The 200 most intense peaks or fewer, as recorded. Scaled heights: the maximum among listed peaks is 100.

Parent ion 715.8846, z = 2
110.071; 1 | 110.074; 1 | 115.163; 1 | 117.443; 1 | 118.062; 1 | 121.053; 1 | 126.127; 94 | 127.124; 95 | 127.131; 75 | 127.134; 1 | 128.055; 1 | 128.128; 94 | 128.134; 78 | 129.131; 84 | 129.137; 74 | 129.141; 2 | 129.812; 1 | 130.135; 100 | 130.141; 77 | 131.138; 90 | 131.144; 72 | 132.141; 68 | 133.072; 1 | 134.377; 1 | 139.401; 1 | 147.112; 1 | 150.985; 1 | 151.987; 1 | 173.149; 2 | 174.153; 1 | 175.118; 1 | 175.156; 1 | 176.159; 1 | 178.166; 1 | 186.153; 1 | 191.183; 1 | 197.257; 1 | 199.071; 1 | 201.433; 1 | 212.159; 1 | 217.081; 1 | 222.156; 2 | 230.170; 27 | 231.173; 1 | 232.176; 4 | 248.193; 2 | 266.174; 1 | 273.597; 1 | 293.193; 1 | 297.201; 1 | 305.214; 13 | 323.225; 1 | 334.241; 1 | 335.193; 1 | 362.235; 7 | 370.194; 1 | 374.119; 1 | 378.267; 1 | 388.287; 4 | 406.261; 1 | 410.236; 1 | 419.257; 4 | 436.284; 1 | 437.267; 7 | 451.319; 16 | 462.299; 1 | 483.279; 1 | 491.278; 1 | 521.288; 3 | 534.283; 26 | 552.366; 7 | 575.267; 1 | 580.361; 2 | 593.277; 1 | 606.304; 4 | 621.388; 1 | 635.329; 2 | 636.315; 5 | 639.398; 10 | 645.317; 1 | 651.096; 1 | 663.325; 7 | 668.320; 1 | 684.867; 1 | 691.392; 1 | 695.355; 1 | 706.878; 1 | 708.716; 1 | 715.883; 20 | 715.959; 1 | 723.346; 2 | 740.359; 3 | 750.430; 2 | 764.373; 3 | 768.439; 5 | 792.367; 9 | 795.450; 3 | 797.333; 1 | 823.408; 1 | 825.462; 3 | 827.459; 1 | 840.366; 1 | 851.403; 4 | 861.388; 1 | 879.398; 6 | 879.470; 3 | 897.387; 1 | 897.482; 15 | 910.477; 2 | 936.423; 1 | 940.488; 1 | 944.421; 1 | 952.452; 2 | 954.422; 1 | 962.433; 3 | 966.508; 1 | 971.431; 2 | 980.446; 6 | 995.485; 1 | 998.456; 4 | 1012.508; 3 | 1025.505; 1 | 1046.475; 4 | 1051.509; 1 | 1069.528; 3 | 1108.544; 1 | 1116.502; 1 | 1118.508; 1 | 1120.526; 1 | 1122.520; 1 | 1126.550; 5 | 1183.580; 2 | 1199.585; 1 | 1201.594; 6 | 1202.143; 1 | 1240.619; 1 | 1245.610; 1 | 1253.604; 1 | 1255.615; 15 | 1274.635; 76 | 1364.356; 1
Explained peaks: 451.319 y1, 552.366 y2, 639.398 y3, 768.439 y4, 825.462 y5, 940.488 y6, 1069.528 y7, 362.235 b1, 491.278 b2, 606.304 b3, 663.325 b4, 792.367 b5, 879.398 b6, 980.446 b7, 621.388 y3-H2O, 750.430 y4-H2O, 645.317 b4-H2O, 861.388 b6-H2O, 962.433 b7-H2O, 334.241 a1, 635.329 a4, 764.373 a5, 851.403 a6, 952.452 a7, 706.878 precursor-H2O 2+, 715.883 precursor 2+, 305.214 intact tag, 126.127 tag reporter, 127.124 tag reporter, 127.131 tag reporter, 127.134 tag reporter, 128.128 tag reporter, 128.134 tag reporter, 129.131 tag reporter, 129.137 tag reporter, 129.141 tag reporter, 130.135 tag reporter, 130.141 tag reporter, 131.138 tag reporter, 131.144 tag reporter, 132.141 tag reporter
Rank 1: [TMTpro]-GEDGESTK[TMTpro] (0.99)
Mods: a TMTpro tag on the N-terminus and a TMTpro tag on K8
Elemental formula: C47[13C]14H101N11[15N]4O23
Monoisotopic mass: 1429.7546 Da
Precursor error: +0.0 ppm
Share of listed intensity explained: 80%
Bonds covered: 7 of 7
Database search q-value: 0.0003
Protein: E3 ubiquitin-protein ligase MYCBP2 (Mycbp2, Q7TPH6)

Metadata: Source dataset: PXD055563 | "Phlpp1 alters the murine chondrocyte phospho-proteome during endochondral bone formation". Sampled organism(s): Mus musculus. Recorded for this sample: material: chondrocytes; extract: total protein (unenriched); fraction: 02. The sample was digested using trypsin. Acquisition instrument: Orbitrap Fusion Lumos.